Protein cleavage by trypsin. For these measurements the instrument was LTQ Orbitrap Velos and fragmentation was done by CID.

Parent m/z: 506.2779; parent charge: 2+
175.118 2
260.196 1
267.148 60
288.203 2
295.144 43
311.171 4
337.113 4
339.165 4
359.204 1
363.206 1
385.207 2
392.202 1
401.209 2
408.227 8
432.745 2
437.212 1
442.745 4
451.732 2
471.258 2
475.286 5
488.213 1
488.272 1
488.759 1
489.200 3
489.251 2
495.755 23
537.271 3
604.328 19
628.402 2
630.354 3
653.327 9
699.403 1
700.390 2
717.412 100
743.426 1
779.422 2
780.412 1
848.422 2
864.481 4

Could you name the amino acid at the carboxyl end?
Lysine [K].

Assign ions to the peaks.
mz,ion
260.20,y2 +LK
475.29,y4 +NT
604.33,y5 +E
717.41,y6 +L
864.48,y7 +F
432.75,y7^2
295.14,b2 +FF
408.23,b3 +L
537.27,b4 +E
699.40,y6-18
700.39,y6-17
848.42,b7-17
267.15,a2

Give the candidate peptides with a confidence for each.
* FFLENTLK, very strong, 99%

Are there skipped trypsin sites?
The peptide contains none.

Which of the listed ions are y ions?
y2, y4, y5, y6 and y7.

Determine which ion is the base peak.
m/z 717.412, ion y6, the last 6 residues (LENTLK), charge 1+.